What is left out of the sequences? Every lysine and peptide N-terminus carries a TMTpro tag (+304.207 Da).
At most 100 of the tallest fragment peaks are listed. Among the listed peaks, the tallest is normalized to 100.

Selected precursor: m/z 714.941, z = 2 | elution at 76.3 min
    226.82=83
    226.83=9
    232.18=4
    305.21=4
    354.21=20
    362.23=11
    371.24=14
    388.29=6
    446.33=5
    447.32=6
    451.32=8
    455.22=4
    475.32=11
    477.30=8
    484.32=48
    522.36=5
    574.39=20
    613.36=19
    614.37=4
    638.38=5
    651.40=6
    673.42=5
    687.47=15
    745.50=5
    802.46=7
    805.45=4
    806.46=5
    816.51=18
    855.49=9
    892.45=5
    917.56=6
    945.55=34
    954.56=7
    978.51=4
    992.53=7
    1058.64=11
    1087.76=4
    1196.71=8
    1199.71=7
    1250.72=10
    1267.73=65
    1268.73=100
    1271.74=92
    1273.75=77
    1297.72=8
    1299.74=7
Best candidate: GLVIEEIPVR 0.99
Modified residues: only the fixed ones
Molecular formula: C59[13C]7H114N14[15N]2O18
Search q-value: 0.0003
Species: Bdellovibrio bacteriovorus
Order not fixed by the main ion series: P8-R10
Peak assignments:
mz,ion
305.21,cleaved tag
354.21,y3-NH3
362.23,b1
371.24,y3
447.32,a2
475.32,b2
484.32,y4
574.39,b3
613.36,y5
687.47,b4
816.51,b5
855.49,y7
917.56,a6
945.55,b6
954.56,y8
1058.64,b7

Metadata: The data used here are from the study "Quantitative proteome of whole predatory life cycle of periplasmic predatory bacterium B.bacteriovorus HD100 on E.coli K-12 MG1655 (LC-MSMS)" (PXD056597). The origin of the sample is Bdellovibrio bacteriovorus HD100. Sample details: strain: HD100 and K-12 MG1655; material: cell pellet; genotype: wild type; medium: Ca/HEPES buffer. Proteolysis: trypsin. Spectra from Orbitrap Fusion Lumos.